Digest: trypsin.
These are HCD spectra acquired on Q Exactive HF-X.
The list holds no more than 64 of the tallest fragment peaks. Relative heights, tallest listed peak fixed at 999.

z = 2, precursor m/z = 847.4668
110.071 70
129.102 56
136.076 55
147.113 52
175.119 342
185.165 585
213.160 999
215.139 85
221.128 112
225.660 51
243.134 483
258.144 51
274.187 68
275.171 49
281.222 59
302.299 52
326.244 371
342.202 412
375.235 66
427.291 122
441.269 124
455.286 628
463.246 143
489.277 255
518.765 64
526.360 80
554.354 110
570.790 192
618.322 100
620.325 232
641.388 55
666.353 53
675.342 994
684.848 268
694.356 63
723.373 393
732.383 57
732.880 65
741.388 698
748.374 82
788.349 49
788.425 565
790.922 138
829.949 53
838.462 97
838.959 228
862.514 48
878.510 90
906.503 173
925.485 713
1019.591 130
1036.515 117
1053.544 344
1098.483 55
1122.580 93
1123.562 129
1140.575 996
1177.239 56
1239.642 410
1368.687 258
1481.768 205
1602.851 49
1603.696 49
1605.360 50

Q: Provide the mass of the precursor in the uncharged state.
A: 1692.919 Da, calculated as (m/z − 1.00728) × 2.

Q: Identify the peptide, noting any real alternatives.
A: LVLEVSQHLGENTVR, firm, 99%

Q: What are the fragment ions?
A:
110.071 immonium H
175.119 y1
185.165 a2
213.160 b2
215.139 int. LE-28
243.134 int. LE
274.187 y2
326.244 b3
342.202 int. VLE
375.235 y3
427.291 a4
441.269 int. VLEV
455.286 b4
463.246 y8(2+)
489.277 y4
518.765 y9-17(2+)
526.360 a5
554.354 b5
570.790 y10(2+)
618.322 y5
620.325 y11(2+)
641.388 b6
675.342 y6
684.848 y12(2+)
732.383 y13-18(2+)
732.880 y13-17(2+)
741.388 y13(2+)
788.425 y7
790.922 y14(2+)
838.462 parent-18(2+)
838.959 parent-17(2+)
878.510 a8
906.503 b8
925.485 y8
1019.591 b9
1036.515 y9-17
1053.544 y9
1140.575 y10
1239.642 y11
1368.687 y12
1481.768 y13